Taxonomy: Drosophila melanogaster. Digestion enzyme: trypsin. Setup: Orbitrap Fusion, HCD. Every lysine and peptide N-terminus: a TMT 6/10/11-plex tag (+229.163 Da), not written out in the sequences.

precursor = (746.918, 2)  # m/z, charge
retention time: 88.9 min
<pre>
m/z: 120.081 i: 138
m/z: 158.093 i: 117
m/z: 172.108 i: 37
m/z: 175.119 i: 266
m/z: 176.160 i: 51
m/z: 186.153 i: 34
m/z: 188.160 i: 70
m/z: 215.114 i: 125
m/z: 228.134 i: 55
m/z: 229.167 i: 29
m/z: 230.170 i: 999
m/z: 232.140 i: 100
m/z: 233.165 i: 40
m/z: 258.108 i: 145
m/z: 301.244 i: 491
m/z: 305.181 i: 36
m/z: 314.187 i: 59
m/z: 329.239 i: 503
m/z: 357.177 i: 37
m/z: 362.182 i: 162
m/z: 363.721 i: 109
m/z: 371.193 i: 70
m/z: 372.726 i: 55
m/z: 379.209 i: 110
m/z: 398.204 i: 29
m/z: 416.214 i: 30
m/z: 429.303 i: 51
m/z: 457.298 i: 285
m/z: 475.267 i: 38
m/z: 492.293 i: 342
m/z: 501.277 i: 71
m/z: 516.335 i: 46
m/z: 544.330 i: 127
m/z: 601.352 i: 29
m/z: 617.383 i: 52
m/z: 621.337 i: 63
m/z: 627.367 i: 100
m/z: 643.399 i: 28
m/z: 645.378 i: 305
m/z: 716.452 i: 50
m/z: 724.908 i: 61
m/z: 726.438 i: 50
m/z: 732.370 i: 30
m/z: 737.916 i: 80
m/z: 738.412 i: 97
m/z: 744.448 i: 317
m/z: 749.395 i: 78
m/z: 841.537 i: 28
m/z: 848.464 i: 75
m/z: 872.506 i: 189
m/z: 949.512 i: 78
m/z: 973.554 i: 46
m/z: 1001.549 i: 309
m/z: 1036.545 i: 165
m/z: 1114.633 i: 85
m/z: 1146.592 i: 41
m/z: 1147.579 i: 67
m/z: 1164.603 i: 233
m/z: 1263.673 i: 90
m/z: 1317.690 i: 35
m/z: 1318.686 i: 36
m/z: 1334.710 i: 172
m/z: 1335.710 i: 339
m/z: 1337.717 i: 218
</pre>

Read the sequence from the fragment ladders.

The precursor m/z of 746.918 at charge 2+ translates to a neutral mass of 1491.821 Da.

y series, reading in from the C-terminus, initial value water plus a proton (19.018):
y1 175.119: +156.101 = R
y2 232.140: +57.021 = G
y3 379.209: +147.069 = F
y4 492.293: +113.084 = L/I
y5 621.337: +129.044 = E
y6 749.395: +128.058 = Q
y7 848.464: +99.069 = V
y8 949.512: +101.048 = T
y9 1036.545: +87.033 = S
y10 1164.603: +128.058 = Q
Last y ion to whole peptide (MH+): 328.23 = V with the terminal +229.16

Start at 1.007 (a proton) and follow the b series from the N-terminus:
b1 329.239: +328.232 = V with the terminal +229.16
b2 457.298: +128.059 = Q
b3 544.330: +87.032 = S
b4 645.378: +101.048 = T
b5 744.448: +99.070 = V
b6 872.506: +128.058 = Q
b7 1001.549: +129.043 = E
b8 1114.633: +113.084 = L/I
Gap between the last b ion and the whole peptide (MH+, less water): 360.19 = residues not identified by this step

We match the spectrum to VQSTVQELFGR, calculated mass 1491.825 Da. The steps do not tell L from I, so the letters chosen there are not shown by the ladders.

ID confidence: very strong
Fragment annotation: 175.119 y1, 232.140 y2, 379.209 y3, 492.293 y4, 621.337 y5, 749.395 y6, 848.464 y7, 949.512 y8, 1036.545 y9, 1164.603 y10, 329.239 b1, 457.298 b2, 544.330 b3, 645.378 b4, 744.448 b5, 872.506 b6, 1001.549 b7, 1114.633 b8, 158.093 y1-NH3, 215.114 y2-NH3, 362.182 y3-NH3, 732.370 y6-NH3, 1146.592 y10-H2O, 1147.579 y10-NH3, 627.367 b4-H2O, 726.438 b5-H2O, 301.244 a1, 429.303 a2, 516.335 a3, 617.383 a4, 716.452 a5, 973.554 a7, 737.916 prec-H2O^2+, 738.412 prec-NH3^2+, 228.134 internal VQ, 258.108 internal QE, 357.177 internal VQE, 371.193 internal QEL, 416.214 internal QSTV, 120.081 imm(F), 230.170 intact tag